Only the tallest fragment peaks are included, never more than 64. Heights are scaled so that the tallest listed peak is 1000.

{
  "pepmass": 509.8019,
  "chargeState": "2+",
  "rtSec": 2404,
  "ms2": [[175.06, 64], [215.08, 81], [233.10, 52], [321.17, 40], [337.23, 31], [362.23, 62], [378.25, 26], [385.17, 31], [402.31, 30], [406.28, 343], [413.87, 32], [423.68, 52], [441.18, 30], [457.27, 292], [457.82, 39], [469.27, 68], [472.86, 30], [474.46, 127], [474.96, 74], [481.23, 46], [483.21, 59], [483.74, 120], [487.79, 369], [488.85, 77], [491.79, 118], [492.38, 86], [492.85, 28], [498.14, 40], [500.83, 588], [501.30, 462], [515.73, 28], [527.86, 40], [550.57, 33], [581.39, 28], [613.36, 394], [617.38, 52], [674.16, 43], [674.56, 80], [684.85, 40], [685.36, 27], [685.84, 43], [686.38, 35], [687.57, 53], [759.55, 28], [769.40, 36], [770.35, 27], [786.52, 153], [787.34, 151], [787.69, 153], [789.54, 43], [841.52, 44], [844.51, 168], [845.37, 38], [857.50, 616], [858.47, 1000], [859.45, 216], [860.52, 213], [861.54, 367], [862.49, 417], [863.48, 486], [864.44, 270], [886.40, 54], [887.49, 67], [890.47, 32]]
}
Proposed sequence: [+304.2071]-TPNGIGR (fairly high, 95%)
Formula: C37[13C]7H76N12[15N]2O13
Precursor error: +0.1 ppm
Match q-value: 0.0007
Protein match: Putative large multi-functional protein (KY5_0679, A0A291Q2I4)
Taxon: Streptomyces formicae
Order not fixed by the main ion series: P2-N3
Ion assignments: 500.83 is parent-H2O++; 613.36 is y6; 406.28 is b1; 844.51 is b6; 787.69 is b5; 215.08 is y2-NH3; 674.56 is b4; 175.06 is y1; 617.38 is b3; 845.37 is b6 iso1; 769.40 is b5-H2O; 402.31 is y4; 378.25 is a1

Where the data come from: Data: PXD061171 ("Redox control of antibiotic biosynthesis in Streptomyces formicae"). The sample comes from Streptomyces formicae. Recorded for this sample: material: whole-cell biomass; medium: SFM agar; time: 5 days growth. Proteolysis was carried out with trypsin. Spectra from Orbitrap Eclipse, fragmentation method CID. Low-resolution MS/MS; allow 0.5 m/z on fragment masses.